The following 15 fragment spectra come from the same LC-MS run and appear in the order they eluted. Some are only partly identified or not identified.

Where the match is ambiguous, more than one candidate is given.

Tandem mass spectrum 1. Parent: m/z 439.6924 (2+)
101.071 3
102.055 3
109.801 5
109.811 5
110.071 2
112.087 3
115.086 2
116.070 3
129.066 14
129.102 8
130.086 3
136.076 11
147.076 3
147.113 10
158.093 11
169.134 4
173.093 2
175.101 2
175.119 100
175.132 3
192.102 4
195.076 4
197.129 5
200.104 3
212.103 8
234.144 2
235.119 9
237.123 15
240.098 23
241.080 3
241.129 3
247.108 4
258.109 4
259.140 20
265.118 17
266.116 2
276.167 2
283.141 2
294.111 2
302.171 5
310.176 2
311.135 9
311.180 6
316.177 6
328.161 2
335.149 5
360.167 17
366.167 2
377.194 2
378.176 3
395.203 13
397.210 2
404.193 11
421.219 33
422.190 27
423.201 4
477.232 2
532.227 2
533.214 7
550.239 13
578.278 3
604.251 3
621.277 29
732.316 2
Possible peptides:
- EQAQSC(+57.02)R (0.90)
Identified fragments: 175.119 is y1, 335.149 is y2, 550.239 is y4, 621.277 is y5, 258.109 is b2, 158.093 is y1-NH3, 532.227 is y4-H2O, 533.214 is y4-NH3, 604.251 is y5-NH3, 732.316 is y6-NH3, 366.167 is y6-H2O(2+), 240.098 is b2-H2O, 241.080 is b2-NH3, 311.135 is b3-H2O, 102.055 is a1, 200.104 is internal QA, 328.161 is internal QAQ, 101.071 is Imm-Q, 112.087 is Imm-R-NH3

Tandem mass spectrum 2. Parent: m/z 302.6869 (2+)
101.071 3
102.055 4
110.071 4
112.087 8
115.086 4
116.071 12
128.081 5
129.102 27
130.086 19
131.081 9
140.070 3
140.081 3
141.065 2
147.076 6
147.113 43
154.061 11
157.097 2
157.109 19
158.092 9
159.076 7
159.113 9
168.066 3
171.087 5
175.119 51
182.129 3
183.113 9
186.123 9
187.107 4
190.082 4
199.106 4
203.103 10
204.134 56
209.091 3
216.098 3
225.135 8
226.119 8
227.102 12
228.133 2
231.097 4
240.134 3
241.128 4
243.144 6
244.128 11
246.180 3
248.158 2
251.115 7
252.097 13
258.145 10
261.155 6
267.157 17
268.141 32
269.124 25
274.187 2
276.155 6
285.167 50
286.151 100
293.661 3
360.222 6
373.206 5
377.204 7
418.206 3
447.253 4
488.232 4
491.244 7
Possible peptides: not identified

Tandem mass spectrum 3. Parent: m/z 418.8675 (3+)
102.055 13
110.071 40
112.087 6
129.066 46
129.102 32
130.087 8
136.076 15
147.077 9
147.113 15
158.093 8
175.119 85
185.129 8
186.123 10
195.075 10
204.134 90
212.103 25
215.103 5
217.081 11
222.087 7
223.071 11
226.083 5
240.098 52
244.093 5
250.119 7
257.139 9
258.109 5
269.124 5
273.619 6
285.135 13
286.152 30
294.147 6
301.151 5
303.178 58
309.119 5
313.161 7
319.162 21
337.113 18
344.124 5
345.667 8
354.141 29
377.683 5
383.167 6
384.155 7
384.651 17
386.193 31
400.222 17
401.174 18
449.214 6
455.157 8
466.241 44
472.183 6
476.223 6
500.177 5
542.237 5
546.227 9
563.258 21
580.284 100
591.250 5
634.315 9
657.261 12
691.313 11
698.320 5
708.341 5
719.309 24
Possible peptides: unknown

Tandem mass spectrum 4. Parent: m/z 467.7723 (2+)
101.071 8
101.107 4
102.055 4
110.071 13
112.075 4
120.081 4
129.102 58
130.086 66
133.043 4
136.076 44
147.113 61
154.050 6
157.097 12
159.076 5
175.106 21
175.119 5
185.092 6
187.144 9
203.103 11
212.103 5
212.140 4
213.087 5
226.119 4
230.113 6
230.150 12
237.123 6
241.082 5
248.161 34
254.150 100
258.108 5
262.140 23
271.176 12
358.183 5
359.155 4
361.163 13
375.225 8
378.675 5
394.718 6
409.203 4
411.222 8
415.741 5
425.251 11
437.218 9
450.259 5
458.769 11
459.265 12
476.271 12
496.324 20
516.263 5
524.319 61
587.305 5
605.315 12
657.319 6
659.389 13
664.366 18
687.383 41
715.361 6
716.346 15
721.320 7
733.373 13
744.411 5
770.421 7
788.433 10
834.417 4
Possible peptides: not identified
A peptide near this m/z would explain some peaks: TTQETIDK [z=2] - 147.113 is y1, 203.103 is b2, 262.140 is y2, 375.225 is y3, 476.271 is y4, 605.315 is y5, 733.373 is y6, 834.417 is y7

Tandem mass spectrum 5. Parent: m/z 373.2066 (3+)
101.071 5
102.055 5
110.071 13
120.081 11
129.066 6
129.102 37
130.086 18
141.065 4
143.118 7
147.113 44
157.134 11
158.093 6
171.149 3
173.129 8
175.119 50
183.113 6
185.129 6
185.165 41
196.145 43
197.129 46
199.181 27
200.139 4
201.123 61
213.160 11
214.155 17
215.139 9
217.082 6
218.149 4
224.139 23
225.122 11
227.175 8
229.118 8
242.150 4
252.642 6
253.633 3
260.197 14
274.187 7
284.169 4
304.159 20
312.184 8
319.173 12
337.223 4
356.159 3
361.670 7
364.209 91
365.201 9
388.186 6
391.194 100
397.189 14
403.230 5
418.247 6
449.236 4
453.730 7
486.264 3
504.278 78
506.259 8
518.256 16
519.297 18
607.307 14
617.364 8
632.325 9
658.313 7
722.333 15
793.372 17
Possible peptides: no peptide assigned

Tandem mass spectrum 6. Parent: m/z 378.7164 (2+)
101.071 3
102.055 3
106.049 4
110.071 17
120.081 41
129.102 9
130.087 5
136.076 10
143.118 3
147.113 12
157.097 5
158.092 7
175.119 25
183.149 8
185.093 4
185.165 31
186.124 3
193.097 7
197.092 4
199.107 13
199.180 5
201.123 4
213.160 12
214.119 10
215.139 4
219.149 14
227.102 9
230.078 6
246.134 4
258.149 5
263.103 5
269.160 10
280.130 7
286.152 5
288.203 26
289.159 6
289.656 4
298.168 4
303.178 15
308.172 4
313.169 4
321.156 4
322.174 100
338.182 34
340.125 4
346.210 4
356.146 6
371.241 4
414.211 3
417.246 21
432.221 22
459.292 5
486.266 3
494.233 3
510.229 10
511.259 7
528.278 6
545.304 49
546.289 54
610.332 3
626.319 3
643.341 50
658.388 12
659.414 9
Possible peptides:
- LPGENVK (0.70)
Identified fragments: 147.113 is y1, 546.289 is y5, 643.341 is y6, 322.174 is y6(2+), 129.102 is y1-H2O, 130.087 is y1-NH3, 528.278 is y5-H2O, 626.319 is y6-NH3, 313.169 is y6-H2O(2+), 183.149 is a2, 102.055 is Imm-E

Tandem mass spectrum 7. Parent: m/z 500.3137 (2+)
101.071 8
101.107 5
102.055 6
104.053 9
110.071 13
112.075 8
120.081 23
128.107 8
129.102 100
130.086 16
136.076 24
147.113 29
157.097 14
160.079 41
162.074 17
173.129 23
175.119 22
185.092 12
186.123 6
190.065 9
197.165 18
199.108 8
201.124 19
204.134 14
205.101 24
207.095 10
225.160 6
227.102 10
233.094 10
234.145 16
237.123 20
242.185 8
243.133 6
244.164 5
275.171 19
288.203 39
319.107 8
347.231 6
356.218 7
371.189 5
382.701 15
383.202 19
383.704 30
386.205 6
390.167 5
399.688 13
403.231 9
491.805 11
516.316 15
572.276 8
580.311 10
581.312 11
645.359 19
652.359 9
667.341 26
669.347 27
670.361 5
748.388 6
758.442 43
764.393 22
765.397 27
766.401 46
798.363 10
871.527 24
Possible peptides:
- KLIELQAGK (0.85)
- KLLELQAGK (0.15)
The sequence fits with Ile and with Leu.
Identified fragments for the first candidate: 147.113 is y1, 204.134 is y2, 275.171 is y3, 403.231 is y4, 516.316 is y5, 645.359 is y6, 758.442 is y7, 871.527 is y8, 242.185 is b2, 129.102 is y1-H2O, 130.086 is y1-NH3, 186.123 is y2-H2O, 386.205 is y4-NH3, 225.160 is b2-NH3, 234.145 is b4-NH3(2+), 101.107 is a1, 491.805 is p-NH3(2+), 356.218 is internal LIE, 101.071 is Imm-Q, 102.055 is Imm-E

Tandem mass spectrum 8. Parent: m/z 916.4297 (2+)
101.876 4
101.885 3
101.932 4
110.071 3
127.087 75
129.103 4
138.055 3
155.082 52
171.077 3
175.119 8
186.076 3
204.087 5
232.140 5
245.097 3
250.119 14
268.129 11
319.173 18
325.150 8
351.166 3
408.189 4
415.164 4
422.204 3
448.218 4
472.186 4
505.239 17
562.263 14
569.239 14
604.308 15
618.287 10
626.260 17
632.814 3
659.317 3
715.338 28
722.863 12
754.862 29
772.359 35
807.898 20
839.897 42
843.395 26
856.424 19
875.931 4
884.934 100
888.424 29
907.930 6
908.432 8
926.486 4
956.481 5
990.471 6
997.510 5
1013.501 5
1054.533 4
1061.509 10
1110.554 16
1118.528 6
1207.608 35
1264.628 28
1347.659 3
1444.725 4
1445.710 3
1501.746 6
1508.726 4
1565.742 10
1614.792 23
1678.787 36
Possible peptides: not identified

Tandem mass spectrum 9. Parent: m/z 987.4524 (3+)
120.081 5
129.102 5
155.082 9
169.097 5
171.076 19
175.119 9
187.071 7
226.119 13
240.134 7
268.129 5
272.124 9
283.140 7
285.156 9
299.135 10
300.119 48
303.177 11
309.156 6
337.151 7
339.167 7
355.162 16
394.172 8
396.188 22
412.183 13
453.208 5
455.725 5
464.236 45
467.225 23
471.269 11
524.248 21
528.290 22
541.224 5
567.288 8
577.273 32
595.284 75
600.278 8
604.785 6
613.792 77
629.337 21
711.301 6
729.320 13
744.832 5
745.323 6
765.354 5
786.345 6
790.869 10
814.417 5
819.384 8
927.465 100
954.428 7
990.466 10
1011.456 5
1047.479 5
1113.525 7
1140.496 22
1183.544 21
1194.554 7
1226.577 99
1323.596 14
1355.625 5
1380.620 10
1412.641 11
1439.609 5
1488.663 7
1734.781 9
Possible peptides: none found

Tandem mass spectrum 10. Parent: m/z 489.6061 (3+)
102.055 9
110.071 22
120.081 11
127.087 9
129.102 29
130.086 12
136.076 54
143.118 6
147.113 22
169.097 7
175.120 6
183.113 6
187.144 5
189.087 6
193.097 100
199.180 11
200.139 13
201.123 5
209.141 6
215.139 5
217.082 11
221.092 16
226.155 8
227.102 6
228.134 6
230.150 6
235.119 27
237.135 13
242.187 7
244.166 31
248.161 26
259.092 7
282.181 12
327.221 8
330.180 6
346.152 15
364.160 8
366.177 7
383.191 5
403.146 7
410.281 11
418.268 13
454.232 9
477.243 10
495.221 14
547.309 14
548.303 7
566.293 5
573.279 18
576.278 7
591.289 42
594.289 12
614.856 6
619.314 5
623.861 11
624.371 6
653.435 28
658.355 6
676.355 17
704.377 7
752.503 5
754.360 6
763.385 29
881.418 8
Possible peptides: unidentified
A peptide near this m/z would explain some peaks: HPELNISEEGITK [z=3] - 147.113 is y1, 235.119 is b2, 248.161 is y2, 364.160 is b3, 418.268 is y4, 477.243 is b4, 547.309 is y5, 591.289 is b5, 676.355 is y6, 704.377 is b6, 763.385 is y7

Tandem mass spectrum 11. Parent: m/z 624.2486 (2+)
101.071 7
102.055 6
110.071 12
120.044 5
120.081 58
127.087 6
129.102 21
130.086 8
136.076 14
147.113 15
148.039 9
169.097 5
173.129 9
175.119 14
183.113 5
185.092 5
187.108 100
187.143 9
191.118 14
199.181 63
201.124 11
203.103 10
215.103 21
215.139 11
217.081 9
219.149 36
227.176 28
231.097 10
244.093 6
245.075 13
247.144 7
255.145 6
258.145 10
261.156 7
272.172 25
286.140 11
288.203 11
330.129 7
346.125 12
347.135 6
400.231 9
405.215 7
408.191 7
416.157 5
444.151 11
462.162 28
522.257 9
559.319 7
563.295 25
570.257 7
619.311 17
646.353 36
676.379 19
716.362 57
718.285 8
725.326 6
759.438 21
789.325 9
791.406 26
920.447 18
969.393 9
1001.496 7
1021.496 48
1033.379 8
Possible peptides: unassigned
A peptide near this m/z would explain some peaks: LLTEDIYQPR [z=2] - 175.119 is y1, 227.176 is b2, 272.172 is y2, 400.231 is y3, 563.295 is y4, 676.379 is y5, 791.406 is y6, 920.447 is y7, 1021.496 is y8

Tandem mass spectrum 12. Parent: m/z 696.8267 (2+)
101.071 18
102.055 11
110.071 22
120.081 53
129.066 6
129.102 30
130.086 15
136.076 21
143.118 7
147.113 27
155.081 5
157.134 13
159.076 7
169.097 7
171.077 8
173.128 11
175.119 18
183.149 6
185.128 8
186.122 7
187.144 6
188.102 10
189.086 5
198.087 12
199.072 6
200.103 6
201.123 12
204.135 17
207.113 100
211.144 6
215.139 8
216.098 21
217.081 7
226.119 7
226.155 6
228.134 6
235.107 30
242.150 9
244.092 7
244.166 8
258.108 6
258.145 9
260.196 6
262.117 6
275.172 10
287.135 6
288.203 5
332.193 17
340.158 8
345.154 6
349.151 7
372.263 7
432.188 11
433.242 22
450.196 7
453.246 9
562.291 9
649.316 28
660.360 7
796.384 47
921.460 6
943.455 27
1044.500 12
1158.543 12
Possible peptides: unknown

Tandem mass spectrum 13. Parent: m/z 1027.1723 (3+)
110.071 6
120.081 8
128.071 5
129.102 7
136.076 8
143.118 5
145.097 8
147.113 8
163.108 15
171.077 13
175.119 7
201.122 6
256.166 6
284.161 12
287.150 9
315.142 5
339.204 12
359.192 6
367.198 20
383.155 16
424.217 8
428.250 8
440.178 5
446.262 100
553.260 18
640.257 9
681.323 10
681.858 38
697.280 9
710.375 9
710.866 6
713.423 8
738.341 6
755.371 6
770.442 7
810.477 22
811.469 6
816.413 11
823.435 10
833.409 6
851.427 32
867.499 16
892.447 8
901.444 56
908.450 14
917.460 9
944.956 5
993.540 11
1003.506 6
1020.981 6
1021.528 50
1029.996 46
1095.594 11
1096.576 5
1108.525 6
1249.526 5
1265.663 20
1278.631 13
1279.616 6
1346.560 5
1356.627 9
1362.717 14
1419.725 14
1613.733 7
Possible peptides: not identified

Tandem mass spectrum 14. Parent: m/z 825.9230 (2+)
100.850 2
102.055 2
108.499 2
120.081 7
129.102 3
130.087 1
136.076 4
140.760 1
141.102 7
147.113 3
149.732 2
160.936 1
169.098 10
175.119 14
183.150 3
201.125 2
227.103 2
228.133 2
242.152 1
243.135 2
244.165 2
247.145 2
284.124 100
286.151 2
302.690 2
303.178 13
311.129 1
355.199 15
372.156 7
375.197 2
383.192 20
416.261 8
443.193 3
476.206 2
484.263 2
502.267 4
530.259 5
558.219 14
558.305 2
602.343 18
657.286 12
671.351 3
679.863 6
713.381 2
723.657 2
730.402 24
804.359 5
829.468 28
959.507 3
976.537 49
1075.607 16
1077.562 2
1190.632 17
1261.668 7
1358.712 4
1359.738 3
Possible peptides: no reliable match

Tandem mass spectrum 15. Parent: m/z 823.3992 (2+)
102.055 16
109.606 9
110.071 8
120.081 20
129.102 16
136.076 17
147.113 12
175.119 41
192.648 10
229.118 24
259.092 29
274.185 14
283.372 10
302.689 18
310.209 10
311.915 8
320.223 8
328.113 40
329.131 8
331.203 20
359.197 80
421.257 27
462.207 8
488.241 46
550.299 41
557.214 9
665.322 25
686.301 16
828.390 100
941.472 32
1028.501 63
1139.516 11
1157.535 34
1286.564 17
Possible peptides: no confident match

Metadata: The study covers Homo sapiens and Mus musculus. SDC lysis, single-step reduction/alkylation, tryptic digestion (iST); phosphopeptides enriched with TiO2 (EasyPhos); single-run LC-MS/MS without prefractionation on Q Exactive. Recorded for this sample: material: pancreatic islets. Digestion protease: trypsin. Spectra were recorded on Q Exactive using HCD fragmentation.